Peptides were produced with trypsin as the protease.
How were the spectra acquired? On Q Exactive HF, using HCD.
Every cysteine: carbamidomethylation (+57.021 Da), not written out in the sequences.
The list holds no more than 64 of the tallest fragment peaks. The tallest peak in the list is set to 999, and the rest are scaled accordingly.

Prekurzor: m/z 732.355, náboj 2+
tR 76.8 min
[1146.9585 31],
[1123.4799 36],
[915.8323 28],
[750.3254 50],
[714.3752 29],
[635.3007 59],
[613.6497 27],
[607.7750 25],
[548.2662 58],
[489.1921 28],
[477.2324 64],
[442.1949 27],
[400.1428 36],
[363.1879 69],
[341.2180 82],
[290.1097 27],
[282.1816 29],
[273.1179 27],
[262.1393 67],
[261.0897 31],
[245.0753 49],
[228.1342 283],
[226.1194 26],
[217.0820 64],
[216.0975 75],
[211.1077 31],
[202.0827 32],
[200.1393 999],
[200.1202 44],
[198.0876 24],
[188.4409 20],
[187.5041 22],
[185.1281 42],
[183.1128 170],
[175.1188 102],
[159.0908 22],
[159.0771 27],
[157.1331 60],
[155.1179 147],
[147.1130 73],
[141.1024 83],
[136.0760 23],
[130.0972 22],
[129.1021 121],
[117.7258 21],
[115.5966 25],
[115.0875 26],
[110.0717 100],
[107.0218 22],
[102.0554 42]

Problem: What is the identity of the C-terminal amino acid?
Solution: K (lysine).

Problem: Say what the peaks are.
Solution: y1-18 (129.1021); y1 (147.1130); LA-28 internal (157.1331); AS internal (159.0771); LA internal (185.1281); NT-18 internal (198.0876); a2 (200.1393); SN internal (202.0827); b2-17 (211.1077); NT internal (216.0975); TD internal (217.0820); b2 (228.1342); y2 (262.1393); ASN internal (273.1179); b3 (341.2180); y3 (363.1879); y4 (477.2324); y5 (548.2662); y6 (635.3007); b7 (714.3752); y7 (750.3254); y11 (1123.4799)

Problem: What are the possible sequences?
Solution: NILASNTDSANTDK, high, 99%

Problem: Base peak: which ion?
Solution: You are looking at a2 at m/z 200.1393, which corresponds to the first 2 residues (NI), charge 1+, minus CO.

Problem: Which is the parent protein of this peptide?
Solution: Uncharacterized protein (CHLRE_09g392867v5, A0A2K3DCH9), residues 3293 to 3306; the same sequence is also encoded elsewhere (other genes: 1).

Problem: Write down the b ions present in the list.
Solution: b2, b3 and b7.